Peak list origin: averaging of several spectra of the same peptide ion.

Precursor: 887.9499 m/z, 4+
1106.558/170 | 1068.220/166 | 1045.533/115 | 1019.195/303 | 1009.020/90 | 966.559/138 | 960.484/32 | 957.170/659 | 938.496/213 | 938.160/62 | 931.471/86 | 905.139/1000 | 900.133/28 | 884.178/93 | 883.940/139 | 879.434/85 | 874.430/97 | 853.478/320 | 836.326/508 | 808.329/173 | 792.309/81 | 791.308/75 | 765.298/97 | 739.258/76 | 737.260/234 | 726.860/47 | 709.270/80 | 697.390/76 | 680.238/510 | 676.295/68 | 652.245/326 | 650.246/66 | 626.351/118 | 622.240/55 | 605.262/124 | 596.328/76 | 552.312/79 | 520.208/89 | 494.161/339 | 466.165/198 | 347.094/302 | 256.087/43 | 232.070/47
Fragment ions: 626.351: y6 | 697.390: y7 +A | 853.478: y9 +GV | 966.559: y10 +I | 552.312: y11^2+ +H | 905.139: y26^3+ | 938.160: y27^3+ +V | 957.170: y28^3+ +G | 1019.195: y29^3+ +W | 1068.220: y30^3+ +F | 1106.558: y31^3+ +D | 232.070: b2 +AC[Carbamidomethyl] | 347.094: b3 +D | 494.161: b4 +F | 680.238: b5 +W | 737.260: b6 +G | 836.326: b7 +V | 466.165: a4 | 652.245: a5 | 709.270: a6 | 808.329: a7
Assignment: AC[Carbamidomethyl]DFWGVPC[Carbamidomethyl]TDVLRPTVEAIASHIGVAPSGIPR
How sure: 0.90
Modifications: carbamidomethylation on C2 and carbamidomethylation on C9; Formula: C157H246N44O46S2; Intensity explained: 76%; Cleavages seen: 11 of 32; Taxon: Zea mays

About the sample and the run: Sampled organism(s): Zea mays. Precursors were fragmented using CID.